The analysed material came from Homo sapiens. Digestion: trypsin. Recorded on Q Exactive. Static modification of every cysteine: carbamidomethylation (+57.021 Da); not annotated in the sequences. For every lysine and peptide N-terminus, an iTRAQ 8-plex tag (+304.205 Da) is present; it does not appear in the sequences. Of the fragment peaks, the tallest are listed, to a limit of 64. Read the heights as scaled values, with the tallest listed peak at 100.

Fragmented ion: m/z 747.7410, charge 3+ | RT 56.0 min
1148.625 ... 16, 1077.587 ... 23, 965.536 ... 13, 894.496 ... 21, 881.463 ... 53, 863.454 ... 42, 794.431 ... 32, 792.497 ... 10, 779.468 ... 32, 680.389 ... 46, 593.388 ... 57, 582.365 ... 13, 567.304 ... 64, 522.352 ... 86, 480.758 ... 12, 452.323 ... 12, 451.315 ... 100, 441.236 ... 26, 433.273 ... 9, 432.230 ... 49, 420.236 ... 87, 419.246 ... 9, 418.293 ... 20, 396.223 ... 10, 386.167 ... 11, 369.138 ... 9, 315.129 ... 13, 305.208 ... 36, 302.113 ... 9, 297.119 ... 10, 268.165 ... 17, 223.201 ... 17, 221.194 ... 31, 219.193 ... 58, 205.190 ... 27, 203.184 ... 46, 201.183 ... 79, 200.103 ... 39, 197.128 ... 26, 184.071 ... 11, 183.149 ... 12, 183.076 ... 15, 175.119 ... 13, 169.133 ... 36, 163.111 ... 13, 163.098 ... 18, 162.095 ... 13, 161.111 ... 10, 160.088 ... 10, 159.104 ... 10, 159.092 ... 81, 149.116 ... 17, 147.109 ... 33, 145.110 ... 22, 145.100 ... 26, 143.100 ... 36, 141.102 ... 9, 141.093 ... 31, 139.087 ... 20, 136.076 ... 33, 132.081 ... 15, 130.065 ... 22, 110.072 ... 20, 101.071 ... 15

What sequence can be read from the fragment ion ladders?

In neutral form, the 3+ precursor at m/z 747.7410 has a mass of 2240.201 Da.

For the y series, read from the C-terminus and start from water plus a proton (19.018):
y1 451.315: +432.297 = K(+304.21)
y2 522.352: +71.037 = A
y3 593.388: +71.036 = A
y4 779.468: +186.080 = W
y5 894.496: +115.028 = D
y6 965.536: +71.040 = A
From: last y ion; to: whole peptide (MH+); difference: 1275.67 = a gap, left open

Starting from a proton (1.007), the b series reads from the N-terminus:
b1 420.236: +419.229 = maybe D, after taking off the terminal +304.21
b2 567.304: +147.068 = F
b3 680.389: +113.085 = L/I
b4 794.431: +114.042 = N
b5 881.463: +87.032 = S
b7 1077.587: +196.124 = a gap consistent with P + V
b8 1148.625: +71.038 = A

b 1148.625 plus y 965.536 differs from the neutral mass plus two protons by 128.05 = Q

These singly charged ions give only part of the sequence: <419.229>FLNS<196.124>AQADWAAK. Any L could be I.

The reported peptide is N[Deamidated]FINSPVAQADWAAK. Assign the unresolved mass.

[iTRAQ8plex]-N[Deamidated] accounts for the 419.229 gap (calc. 419.232).
PV accounts for the 196.124 gap (calc. 196.121).
Its calculated mass is 2240.205 Da, and the precursor gives 2240.201.

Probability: 0.99
Marked peaks: Q immonium 101.071, W immonium 159.092, internal-PV-CO 169.133, internal-PV 197.128, internal-AQ 200.103, internal-PVA 268.165, internal-DW 302.113, internal-QAD 315.129, internal-AQAD 386.167, internal-PVAQ 396.223, b1 420.236, y1 451.315, y2 522.352, b2 567.304, y3 593.388, b3 680.389, y4 779.468, b4 794.431, b5-H2O 863.454, b5 881.463, y5 894.496, y6 965.536, b7 1077.587, b8 1148.625